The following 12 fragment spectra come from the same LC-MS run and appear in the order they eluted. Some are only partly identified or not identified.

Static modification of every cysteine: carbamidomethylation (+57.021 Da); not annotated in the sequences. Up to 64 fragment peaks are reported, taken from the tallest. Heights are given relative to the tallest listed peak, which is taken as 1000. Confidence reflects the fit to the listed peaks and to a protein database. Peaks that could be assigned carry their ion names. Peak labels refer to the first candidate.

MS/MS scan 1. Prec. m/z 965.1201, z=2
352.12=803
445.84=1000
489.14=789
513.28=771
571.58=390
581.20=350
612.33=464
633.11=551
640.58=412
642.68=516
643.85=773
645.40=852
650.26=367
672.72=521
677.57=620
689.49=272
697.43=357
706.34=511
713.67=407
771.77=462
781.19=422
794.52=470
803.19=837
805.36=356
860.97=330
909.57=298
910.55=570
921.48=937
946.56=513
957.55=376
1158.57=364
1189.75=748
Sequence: no reliable match

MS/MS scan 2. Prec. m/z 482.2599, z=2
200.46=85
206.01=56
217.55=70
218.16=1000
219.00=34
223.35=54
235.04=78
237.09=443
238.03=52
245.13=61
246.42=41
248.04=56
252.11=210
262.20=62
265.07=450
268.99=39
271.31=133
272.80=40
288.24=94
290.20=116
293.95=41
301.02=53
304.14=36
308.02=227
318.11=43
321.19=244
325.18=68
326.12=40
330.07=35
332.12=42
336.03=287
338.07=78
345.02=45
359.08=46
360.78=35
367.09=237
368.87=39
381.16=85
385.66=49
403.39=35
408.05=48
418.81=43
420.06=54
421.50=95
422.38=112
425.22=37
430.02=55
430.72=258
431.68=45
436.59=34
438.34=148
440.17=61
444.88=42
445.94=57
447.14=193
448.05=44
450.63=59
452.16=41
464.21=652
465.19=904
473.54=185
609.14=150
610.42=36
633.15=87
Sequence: unassigned

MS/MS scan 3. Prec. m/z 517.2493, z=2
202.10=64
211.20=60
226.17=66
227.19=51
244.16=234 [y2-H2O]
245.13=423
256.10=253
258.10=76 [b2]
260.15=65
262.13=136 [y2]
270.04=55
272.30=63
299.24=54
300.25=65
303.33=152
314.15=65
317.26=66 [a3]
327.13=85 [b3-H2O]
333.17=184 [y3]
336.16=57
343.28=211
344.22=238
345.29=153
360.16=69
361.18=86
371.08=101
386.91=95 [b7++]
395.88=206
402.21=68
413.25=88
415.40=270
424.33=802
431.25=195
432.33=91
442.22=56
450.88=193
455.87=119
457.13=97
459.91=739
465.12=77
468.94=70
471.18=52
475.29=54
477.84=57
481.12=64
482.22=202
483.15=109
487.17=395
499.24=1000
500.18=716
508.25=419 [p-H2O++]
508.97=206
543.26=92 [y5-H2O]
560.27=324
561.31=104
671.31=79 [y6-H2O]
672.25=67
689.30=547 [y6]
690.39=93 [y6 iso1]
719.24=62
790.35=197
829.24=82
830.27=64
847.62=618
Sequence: EQSKNNADK
ID confidence: 55%
Close rivals: -

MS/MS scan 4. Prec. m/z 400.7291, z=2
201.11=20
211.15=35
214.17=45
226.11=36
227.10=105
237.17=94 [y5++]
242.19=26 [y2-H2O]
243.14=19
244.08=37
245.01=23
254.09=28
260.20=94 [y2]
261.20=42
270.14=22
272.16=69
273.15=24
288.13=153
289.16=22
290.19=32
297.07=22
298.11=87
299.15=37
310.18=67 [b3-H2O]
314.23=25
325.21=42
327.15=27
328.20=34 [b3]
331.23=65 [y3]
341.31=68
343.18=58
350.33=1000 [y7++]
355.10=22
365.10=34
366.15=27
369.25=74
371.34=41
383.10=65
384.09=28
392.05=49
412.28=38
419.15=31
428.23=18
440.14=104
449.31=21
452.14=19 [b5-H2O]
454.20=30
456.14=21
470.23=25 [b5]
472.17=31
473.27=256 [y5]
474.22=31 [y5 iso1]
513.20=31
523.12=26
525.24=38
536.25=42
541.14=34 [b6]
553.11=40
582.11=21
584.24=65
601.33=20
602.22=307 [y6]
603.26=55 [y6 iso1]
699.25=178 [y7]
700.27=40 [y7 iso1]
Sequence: TPEAAALK
ID confidence: 80%
Close rivals: -

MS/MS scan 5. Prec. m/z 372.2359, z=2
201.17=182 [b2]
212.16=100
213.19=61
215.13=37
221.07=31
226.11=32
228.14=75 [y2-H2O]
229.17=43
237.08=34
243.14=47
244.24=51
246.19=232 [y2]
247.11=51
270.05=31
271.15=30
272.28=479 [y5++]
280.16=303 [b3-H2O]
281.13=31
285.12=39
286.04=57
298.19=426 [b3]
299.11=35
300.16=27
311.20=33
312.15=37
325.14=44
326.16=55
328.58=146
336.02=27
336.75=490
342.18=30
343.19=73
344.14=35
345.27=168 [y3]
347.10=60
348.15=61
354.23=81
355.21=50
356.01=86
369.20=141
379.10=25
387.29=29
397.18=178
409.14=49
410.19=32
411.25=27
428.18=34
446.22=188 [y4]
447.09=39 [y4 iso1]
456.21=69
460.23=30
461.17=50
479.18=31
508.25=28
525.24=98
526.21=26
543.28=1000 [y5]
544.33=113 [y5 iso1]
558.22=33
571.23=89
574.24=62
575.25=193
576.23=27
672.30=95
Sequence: SLPTVVK
ID confidence: 85%
Close rivals: -

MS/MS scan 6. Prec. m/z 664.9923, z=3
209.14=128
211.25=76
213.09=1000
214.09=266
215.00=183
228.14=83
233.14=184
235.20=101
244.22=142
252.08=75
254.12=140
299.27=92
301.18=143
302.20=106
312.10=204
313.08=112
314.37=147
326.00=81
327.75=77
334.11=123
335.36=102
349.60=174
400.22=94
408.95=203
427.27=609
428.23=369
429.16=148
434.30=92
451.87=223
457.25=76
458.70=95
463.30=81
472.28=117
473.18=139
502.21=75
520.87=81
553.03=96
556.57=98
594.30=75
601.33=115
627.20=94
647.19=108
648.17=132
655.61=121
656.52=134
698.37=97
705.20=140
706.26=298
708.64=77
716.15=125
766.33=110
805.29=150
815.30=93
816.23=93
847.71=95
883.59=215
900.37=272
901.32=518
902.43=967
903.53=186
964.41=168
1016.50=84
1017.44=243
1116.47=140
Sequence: none found

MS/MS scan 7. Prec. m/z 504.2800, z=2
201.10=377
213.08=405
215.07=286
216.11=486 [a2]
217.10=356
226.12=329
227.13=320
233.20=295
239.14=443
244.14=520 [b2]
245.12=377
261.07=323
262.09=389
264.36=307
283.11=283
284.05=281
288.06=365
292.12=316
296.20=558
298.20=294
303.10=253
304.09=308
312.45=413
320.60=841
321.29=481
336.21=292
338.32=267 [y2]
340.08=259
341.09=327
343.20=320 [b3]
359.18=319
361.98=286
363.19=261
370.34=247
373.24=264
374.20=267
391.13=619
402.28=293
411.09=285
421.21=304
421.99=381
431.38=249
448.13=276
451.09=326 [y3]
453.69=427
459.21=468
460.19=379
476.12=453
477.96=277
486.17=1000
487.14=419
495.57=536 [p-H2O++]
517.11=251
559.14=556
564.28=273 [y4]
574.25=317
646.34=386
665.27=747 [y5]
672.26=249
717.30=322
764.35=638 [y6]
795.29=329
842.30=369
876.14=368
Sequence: NEVTIIYR
ID confidence: 65%
Close rivals: -

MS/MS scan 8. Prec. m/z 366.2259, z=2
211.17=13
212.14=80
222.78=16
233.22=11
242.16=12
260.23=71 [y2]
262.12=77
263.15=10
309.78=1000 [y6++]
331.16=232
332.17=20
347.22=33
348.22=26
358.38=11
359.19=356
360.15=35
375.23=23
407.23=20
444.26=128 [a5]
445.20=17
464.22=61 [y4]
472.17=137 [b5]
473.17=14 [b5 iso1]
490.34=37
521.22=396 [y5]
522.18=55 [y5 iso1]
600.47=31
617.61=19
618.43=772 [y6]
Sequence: IPGGFIK
ID confidence: 95%
Close rivals: -

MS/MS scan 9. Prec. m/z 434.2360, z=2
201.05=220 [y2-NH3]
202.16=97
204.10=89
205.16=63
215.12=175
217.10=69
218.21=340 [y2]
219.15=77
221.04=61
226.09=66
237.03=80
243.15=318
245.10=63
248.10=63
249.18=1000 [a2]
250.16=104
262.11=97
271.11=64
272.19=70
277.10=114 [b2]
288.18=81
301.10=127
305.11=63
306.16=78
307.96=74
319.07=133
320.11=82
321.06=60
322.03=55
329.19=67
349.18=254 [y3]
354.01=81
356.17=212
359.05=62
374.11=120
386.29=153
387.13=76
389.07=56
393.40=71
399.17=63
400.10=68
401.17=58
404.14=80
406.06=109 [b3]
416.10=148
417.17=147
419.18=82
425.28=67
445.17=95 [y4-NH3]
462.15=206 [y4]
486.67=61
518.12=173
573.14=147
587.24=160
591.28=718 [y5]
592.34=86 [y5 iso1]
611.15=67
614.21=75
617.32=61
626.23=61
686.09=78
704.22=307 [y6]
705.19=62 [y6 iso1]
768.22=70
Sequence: YIELMAK
ID confidence: 80%
Close rivals: YLELMAK (5%)

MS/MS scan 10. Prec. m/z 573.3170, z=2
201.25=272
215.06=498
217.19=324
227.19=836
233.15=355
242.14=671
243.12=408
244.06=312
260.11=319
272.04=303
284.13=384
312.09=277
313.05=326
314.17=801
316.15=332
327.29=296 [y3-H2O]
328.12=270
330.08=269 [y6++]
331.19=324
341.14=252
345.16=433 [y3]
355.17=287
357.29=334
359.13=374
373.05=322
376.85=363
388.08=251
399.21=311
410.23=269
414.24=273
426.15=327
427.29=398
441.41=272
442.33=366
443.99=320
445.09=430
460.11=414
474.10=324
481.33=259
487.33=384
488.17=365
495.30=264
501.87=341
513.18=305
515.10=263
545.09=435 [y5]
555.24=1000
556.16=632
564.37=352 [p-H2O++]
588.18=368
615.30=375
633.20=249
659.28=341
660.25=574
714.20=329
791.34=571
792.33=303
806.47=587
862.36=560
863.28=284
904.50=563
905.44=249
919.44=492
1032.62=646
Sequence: ADGMIITVTPK
ID confidence: 45%
Close rivals: IGLAMIEAAEK (15%)

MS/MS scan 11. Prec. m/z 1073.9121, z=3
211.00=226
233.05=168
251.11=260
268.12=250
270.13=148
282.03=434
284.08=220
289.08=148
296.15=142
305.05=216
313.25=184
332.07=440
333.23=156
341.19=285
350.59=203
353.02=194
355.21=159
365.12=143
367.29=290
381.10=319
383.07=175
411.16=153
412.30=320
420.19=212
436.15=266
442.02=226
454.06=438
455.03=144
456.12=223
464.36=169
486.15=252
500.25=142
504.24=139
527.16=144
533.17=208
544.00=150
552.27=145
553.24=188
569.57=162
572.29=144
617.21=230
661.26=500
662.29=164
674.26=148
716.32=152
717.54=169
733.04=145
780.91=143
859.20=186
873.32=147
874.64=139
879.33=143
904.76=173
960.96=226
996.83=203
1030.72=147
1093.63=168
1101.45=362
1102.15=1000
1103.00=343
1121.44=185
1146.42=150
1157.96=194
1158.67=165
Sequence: unassigned

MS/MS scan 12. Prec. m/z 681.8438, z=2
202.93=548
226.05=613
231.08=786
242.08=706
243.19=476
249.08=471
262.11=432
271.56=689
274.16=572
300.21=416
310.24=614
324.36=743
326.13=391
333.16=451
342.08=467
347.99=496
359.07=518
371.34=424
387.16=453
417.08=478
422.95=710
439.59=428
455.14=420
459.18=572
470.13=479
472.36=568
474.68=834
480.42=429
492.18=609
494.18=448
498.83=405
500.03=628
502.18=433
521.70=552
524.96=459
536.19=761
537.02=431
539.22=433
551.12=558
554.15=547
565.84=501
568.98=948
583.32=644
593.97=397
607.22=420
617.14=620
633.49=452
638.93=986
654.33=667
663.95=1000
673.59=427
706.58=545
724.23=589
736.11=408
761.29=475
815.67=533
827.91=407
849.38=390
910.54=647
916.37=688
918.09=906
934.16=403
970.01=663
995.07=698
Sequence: unassigned

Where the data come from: The analysed material came from Bacillus subtilis subsp. subtilis NCIB 3610 = ATCC 6051 = DSM 10. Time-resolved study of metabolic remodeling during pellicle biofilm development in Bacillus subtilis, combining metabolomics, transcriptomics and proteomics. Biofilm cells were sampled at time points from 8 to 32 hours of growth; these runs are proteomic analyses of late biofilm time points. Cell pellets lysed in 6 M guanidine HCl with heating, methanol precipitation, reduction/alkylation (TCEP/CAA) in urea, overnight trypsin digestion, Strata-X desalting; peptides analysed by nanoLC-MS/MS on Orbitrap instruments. Conditions of this sample: strain: NCIB 3610; material: pellicle biofilm cells; time: 28 h. Digestion: trypsin. Precursor fragmentation: HCD. Fragment m/z values are accurate only to about 0.5.